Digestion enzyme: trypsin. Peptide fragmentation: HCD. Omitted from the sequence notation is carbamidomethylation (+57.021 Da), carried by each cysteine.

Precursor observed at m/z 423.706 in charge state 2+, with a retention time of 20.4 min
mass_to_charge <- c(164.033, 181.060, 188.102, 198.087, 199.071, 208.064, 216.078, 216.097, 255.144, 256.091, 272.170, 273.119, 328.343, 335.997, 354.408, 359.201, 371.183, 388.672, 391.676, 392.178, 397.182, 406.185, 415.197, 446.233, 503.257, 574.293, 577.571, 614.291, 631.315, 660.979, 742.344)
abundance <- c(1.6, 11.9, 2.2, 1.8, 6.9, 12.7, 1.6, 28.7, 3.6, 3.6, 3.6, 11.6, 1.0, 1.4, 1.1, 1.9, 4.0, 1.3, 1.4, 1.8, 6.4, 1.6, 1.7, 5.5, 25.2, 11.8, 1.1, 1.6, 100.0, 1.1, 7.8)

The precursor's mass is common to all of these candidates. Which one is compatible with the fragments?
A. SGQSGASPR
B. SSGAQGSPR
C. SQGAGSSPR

It is C, SQGAGSSPR.

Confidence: 0.99
Assignments: a2 = 188.102 | b2-H2O = 198.087 | b2-NH3 = 199.071 | b2 = 216.097 | y2-NH3 = 255.144 | b3-NH3 = 256.091 | y2 = 272.170 | b3 = 273.119 | y3 = 359.201 | y8-H2O^2 = 371.183 | p-NH3^2 = 415.197 | y4 = 446.233 | y5 = 503.257 | y6 = 574.293 | y7-NH3 = 614.291 | y7 = 631.315 | y8-NH3 = 742.344